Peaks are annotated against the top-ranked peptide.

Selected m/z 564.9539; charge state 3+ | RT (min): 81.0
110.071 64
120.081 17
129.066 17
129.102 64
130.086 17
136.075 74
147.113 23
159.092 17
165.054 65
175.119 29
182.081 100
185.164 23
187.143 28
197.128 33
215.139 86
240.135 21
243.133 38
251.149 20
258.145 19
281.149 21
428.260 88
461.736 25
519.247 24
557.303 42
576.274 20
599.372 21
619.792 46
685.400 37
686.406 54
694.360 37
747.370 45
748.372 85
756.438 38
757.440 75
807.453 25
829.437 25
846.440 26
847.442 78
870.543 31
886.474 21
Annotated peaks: y1+ = 175.119 | y4+ = 428.260 | y5+ = 557.303 | y6+ = 694.360 | y8++ = 461.736 | y9++ = 519.247 | y10++ = 576.274 | y11++ = 619.792 | b2+ = 243.133 | a2+ = 215.139 | imm H = 110.071
Putative peptide: ELVLSNN[+0.9840]DLHEPGVR (medium) / ELVLSN[+0.9840]NDLHEPGVR (very low)
The peaks do not settle the modification site.
Protein: Ribonuclease inhibitor (Rnh1, Q91VI7) | Neutral mass: 1691.840 Da

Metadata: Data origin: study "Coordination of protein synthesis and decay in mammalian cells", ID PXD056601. Organism of origin: Mus musculus. The study asks how changes in global protein synthesis rates alter protein degradation and dilution rates in mammalian cells. It combines live-cell imaging and modelling with label-free proteomics of mouse fibroblasts (NIH/3T3) and mouse embryonic stem cells (CGR8) treated with cycloheximide or DMSO vehicle. Peptides were produced with trypsin as the protease. The spectra come from Orbitrap Exploris 480, and fragmentation was by HCD.